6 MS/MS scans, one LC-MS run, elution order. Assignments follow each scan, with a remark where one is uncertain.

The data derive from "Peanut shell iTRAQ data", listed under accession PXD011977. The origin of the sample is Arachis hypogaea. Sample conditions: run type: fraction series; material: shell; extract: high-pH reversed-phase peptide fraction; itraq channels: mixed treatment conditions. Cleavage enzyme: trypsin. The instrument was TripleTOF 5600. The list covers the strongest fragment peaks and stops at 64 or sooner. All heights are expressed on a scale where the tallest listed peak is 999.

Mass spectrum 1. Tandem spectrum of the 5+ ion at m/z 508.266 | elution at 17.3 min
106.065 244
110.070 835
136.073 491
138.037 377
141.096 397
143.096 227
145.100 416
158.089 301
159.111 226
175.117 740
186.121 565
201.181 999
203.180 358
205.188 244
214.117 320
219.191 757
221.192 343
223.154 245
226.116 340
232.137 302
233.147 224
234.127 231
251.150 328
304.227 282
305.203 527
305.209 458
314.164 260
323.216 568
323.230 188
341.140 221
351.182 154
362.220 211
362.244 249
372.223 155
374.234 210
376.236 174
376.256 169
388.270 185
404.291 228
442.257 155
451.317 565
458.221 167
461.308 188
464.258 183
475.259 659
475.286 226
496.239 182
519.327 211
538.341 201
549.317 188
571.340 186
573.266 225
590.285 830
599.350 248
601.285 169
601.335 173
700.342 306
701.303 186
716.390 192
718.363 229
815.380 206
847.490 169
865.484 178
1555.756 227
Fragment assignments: 175.117 -> y1 +R; 232.137 -> y2 +G; 475.259 -> y5 +GSV; 590.285 -> y6 +N[Deamidated]; 815.380 -> y8 +PQ; 1555.756 -> y15; 158.089 -> y1-NH3; 573.266 -> y6-NH3; 700.342 -> y7-H2O; 701.303 -> y7-NH3; 341.140 -> internal PQN[Deamidated]; 110.070 -> imm. H; 305.209 -> whole tag
Candidate sequences:
- [iTRAQ8plex]-NVLHLTNVDQNGLPQN[Deamidated]GSVGR, low, 40%

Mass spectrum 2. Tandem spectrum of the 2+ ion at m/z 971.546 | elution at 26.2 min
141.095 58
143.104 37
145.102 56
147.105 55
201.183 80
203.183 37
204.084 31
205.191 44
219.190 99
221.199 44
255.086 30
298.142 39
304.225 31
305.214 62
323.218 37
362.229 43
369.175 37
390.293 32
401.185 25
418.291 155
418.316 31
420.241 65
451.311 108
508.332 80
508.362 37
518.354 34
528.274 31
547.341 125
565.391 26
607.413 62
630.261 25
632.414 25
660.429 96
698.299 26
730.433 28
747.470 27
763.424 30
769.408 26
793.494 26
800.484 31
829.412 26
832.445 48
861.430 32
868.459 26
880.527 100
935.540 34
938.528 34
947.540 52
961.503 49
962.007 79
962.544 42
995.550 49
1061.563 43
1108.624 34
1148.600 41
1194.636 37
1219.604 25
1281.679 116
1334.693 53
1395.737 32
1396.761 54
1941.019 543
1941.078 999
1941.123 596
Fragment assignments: 451.311 -> y1 +K[iTRAQ8plex]; 508.332 -> y2 +G; 607.413 -> y3 +V; 793.494 -> y4 +W; 880.527 -> y5 +S; 995.550 -> y6 +N[Deamidated]; 1194.636 -> y8 +AQ; 1281.679 -> y9 +S; 418.291 -> b1 +[iTRAQ8plex]-I; 547.341 -> b2 +E; 660.429 -> b3 +I; 747.470 -> b4 +S; 1061.563 -> b7 +AQN[Deamidated]; 1148.600 -> b8 +S; 1334.693 -> b9 +W; 800.484 -> b5-H2O; 962.544 -> precursor-NH3++; 305.214 -> whole tag
Candidate sequences:
- [iTRAQ8plex]-IEISAQN[Deamidated]SWVGK[iTRAQ8plex] picked at isotope +1, low, 55%
- [iTRAQ8plex]-IEISAQ[Deamidated]NSWVGK[iTRAQ8plex] picked at isotope +1, very low, 35%

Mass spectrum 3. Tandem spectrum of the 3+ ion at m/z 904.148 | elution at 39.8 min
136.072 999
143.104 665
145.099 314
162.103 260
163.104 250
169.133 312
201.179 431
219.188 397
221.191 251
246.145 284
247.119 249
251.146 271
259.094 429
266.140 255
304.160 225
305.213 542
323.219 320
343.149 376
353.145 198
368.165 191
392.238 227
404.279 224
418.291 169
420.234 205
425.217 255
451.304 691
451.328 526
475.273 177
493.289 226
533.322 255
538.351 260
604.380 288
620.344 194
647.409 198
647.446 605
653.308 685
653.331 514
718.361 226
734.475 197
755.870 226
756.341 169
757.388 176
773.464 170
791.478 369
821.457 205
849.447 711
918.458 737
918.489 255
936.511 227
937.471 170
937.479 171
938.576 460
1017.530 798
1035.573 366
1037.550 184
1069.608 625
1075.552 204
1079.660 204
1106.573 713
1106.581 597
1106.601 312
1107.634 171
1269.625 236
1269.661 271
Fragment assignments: 647.446 -> y3 +PVK[iTRAQ8plex]; 734.475 -> y4 +S; 791.478 -> y5 +G; 938.576 -> y6 +F; 1069.608 -> y7 +M; 392.238 -> b1 +[iTRAQ8plex]-S; 493.289 -> b2 +T; 653.331 -> b3 +C[Carbamidomethyl]; 849.447 -> b5 +PV; 1106.581 -> b8 +SVA; 1269.661 -> b9 +Y; 475.273 -> b2-H2O; 918.458 -> b6-H2O; 1017.530 -> b7-H2O; 821.457 -> a5; 305.213 -> whole tag
Candidate sequences:
- [iTRAQ8plex]-STC[Carbamidomethyl]PVSVAYTTGLMFGSPVK[iTRAQ8plex], high, 99%
Mods: an iTRAQ 8-plex tag on the N-terminus, carbamidomethylation on C3 and an iTRAQ 8-plex tag on K20 | Formula: C107[13C]14H196N28[15N]2O35S2 | Theoretical neutral mass: 2709.4331 Da | Matched intensity: 33% | Bonds covered: 11 of 19

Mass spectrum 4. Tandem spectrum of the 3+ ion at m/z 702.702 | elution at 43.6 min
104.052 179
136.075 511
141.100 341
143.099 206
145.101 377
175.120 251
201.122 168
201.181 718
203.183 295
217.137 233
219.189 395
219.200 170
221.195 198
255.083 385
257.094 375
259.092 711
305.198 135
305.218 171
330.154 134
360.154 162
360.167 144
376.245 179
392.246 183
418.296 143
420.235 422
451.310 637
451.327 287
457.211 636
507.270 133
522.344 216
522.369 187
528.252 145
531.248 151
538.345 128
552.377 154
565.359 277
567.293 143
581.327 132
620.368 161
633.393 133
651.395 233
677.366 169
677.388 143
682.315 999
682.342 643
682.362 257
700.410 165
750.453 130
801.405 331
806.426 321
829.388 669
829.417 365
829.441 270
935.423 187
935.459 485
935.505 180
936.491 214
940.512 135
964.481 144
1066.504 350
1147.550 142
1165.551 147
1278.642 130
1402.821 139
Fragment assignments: 451.310 -> y1 +K[iTRAQ8plex]; 565.359 -> y2 +N; 940.512 -> y5 +LMM; 420.235 -> b1 +[iTRAQ8plex]-D; 507.270 -> b2 +S; 677.388 -> b4 +LG; 806.426 -> b5 +E; 935.459 -> b6 +E; 1066.504 -> b7 +M; 1165.551 -> b8 +V; 1278.642 -> b9 +L; 1147.550 -> b8-H2O; 392.246 -> a1; 104.052 -> imm. M
Candidate sequences:
- [iTRAQ8plex]-DSLGEEMVLMMNK[iTRAQ8plex] picked at isotope +1, high, 99%
Mods: an iTRAQ 8-plex tag on the N-terminus and an iTRAQ 8-plex tag on K13 | Formula: C75[13C]14H153N21[15N]2O28S3 | Theoretical neutral mass: 2104.0828 Da | Matched intensity: 21% | Bonds covered: 10 of 12

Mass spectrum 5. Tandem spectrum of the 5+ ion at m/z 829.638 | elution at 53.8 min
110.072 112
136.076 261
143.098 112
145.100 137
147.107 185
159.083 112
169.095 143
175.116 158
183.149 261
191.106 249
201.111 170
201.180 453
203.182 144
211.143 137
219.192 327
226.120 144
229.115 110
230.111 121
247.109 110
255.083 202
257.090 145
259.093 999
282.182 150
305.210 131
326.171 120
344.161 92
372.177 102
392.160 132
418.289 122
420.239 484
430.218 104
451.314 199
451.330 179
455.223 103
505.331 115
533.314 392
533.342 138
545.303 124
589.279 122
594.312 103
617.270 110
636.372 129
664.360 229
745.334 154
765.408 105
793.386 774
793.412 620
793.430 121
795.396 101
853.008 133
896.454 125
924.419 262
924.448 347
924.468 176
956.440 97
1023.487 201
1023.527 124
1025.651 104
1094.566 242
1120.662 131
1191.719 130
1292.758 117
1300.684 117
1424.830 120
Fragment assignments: 175.116 -> y1 +R; 1191.719 -> y8; 1292.758 -> y9 +T; 853.008 -> y13++; 420.239 -> b1 +[iTRAQ8plex]-D; 533.314 -> b2 +I; 664.360 -> b3 +M; 793.412 -> b4 +E; 924.448 -> b5 +M; 1023.527 -> b6 +V; 1094.566 -> b7 +A; 505.331 -> a2; 636.372 -> a3; 765.408 -> a4; 896.454 -> a5; 226.120 -> internal PAG; 282.182 -> internal PLA; 392.160 -> internal PMY; 617.270 -> internal PAGPMY; 136.076 -> imm. Y; 305.210 -> whole tag
Candidate sequences:
- [iTRAQ8plex]-DIMEMVAPAGPMYQAGTLSGNPLAMTAGIETLK[iTRAQ8plex]R picked at isotope +1, fairly high, 85%
Mods: an iTRAQ 8-plex tag on the N-terminus and an iTRAQ 8-plex tag on K33 | Formula: C166[13C]14H300N46[15N]2O54S4 | Theoretical neutral mass: 4142.1498 Da | Matched intensity: 35% | Bonds covered: 11 of 33 | Species: Arachis hypogaea

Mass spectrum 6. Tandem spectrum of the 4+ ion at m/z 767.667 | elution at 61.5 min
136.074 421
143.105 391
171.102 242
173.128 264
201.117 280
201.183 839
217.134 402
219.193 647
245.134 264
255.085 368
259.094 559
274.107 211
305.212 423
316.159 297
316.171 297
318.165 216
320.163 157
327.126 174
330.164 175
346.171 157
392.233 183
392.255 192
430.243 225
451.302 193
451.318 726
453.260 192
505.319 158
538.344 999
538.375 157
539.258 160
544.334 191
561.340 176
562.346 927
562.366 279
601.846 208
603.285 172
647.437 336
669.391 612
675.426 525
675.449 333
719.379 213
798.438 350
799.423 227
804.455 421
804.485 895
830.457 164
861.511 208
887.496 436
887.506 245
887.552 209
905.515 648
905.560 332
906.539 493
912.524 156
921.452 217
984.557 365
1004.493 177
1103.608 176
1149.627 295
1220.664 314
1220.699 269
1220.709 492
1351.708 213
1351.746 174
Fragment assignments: 451.318 -> y1 +K[iTRAQ8plex]; 538.344 -> y2 +S; 669.391 -> y3 +M; 798.438 -> y4 +E; 505.319 -> b2 +[iTRAQ8plex]-SL; 562.346 -> b3 +G; 675.426 -> b4 +L; 804.485 -> b5 +E; 905.515 -> b6 +T; 1149.627 -> b8 +PF; 1220.699 -> b9 +A; 1351.708 -> b10 +M; 544.334 -> b3-H2O; 887.506 -> b6-H2O; 984.557 -> b7-H2O; 647.437 -> a4; 330.164 -> internal SEL; 346.171 -> internal TPF; 305.212 -> whole tag
Candidate sequences:
- [iTRAQ8plex]-SLGLETPFAMIAGSELFSLEMSK[iTRAQ8plex] picked at isotope +1, high, 99%
Mods: an iTRAQ 8-plex tag on the N-terminus and an iTRAQ 8-plex tag on K23 | Formula: C124[13C]14H224N30[15N]2O41S2 | Theoretical neutral mass: 3065.6279 Da | Matched intensity: 40% | Bonds covered: 12 of 22